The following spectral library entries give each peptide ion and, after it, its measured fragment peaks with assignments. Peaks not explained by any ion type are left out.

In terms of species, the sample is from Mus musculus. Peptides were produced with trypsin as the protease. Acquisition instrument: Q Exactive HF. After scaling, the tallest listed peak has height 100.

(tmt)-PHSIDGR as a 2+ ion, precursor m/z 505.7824
158.093 19 y1-NH3
175.119 34 y1
215.114 11 y2-NH3
225.098 4 int. HS
230.170 72 intact tag
232.140 100 y2
436.287 10 a2
464.282 13 b2
523.319 11 a3
533.304 5 b3-H2O
547.284 6 y5
551.314 15 b3
684.343 6 y6
779.425 11 b5
Certainty: 98%

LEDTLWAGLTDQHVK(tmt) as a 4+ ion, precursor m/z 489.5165
143.118 21 int. GL-CO
159.092 100 immonium W
171.113 9 int. GL
199.072 7 int. DT-H2O
215.139 26 a2
217.082 18 int. DT
227.066 8 int. ED-H2O
230.170 38 intact tag
243.134 18 b2
245.077 6 int. ED
306.705 21 y3++
328.114 15 int. EDT-H2O
346.125 6 int. EDT
358.161 9 b3
362.221 12 y4-NH3++
376.276 98 y1
428.248 7 y5++
441.199 9 b4-H2O
459.209 9 b4
475.344 70 y2
478.772 9 y6++
612.403 29 y3
723.433 6 y4-NH3
Certainty: 99%